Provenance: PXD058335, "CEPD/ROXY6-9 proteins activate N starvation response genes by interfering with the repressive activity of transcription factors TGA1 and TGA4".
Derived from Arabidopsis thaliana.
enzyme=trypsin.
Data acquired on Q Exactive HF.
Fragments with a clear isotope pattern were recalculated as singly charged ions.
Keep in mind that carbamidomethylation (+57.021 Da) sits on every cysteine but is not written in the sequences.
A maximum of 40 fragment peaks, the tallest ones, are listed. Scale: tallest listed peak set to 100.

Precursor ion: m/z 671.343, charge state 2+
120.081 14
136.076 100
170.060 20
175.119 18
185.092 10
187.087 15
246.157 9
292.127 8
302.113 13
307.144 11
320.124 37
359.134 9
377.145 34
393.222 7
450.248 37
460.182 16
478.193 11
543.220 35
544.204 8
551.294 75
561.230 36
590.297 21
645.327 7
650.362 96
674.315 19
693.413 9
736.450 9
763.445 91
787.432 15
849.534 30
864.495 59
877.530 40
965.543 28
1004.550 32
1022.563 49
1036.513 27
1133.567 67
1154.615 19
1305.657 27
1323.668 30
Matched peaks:
120.08,immonium F
136.08,immonium Y
175.12,y1
246.16,y2
292.13,a2
302.11,b2-H2O
320.12,b2
359.13,b3-H2O
377.15,b3
393.22,y3
450.25,y4
460.18,b4-H2O
478.19,b4
551.29,y5
561.23,b5-H2O
650.36,y6
674.32,b6-H2O
763.45,y7
864.50,y8
965.54,y9
1004.55,y10-H2O
1022.56,y10
Candidates, best first:
1. [Formyl]-QYGTTLVTGFAR (90%)
PTMs: formylation on the N-terminus
Chemical formula: C60H92N16O19
Theoretical neutral mass: 1340.6725 Da
Share of listed intensity explained: 67%
Bond coverage: 10 of 11
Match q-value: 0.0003
Precursor neutral mass: 1340.671 Da
Order not fixed by the main ion series: Q1-Y2